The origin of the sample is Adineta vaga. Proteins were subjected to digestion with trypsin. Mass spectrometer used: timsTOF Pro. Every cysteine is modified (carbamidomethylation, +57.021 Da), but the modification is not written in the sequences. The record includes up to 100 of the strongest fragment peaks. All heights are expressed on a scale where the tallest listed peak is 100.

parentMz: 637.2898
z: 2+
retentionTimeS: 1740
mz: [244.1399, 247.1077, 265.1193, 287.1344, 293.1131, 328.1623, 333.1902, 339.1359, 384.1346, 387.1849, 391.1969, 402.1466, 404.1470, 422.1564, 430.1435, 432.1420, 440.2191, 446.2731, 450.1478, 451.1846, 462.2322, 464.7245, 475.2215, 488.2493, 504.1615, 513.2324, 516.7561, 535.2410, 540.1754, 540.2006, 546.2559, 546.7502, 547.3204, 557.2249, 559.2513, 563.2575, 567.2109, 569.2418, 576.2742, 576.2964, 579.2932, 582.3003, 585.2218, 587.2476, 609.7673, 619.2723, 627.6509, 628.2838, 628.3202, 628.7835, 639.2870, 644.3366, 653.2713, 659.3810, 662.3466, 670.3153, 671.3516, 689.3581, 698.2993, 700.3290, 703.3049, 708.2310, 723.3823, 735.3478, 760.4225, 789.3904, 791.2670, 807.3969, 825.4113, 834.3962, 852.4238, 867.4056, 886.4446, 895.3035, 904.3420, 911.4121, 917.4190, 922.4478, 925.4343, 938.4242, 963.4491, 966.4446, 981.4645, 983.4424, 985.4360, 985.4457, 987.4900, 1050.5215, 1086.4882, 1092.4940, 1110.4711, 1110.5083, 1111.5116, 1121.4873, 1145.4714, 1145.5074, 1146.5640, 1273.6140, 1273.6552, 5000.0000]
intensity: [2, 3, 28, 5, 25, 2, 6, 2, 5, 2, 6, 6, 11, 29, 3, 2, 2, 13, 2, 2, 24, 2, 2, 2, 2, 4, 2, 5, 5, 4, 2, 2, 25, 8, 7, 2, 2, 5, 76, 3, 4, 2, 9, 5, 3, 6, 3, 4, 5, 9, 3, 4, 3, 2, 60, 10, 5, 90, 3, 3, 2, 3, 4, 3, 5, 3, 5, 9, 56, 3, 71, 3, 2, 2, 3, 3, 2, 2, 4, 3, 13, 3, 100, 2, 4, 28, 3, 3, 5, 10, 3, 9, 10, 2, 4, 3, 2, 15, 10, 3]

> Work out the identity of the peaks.
391.1969: y3 | 462.2322: y4 | 576.2742: y5 | 689.3581: y6 | 852.4238: y7 | 981.4645: y8 | 1110.5083: y9 | 293.1131: b2 | 422.1564: b3 | 585.2218: b4 | 698.2993: b5 | 244.1399: y2-H2O | 559.2513: y5-NH3 | 671.3516: y6-H2O | 963.4491: y8-H2O | 1092.4940: y9-H2O | 546.7502: y9-H2O²⁺ | 404.1470: b3-H2O | 567.2109: b4-H2O | 265.1193: a2 | 557.2249: a4 | 628.2838: parent-H2O²⁺ | 628.7835: parent-NH3²⁺ | 535.2410: int EEYL | 1111.5116: y9 M+1

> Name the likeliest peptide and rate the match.
YEEYLNAESR
How sure: 99%

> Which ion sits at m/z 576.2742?
Identity of m/z 576.2742: y5 - the last 5 residues (NAESR), charge 1+.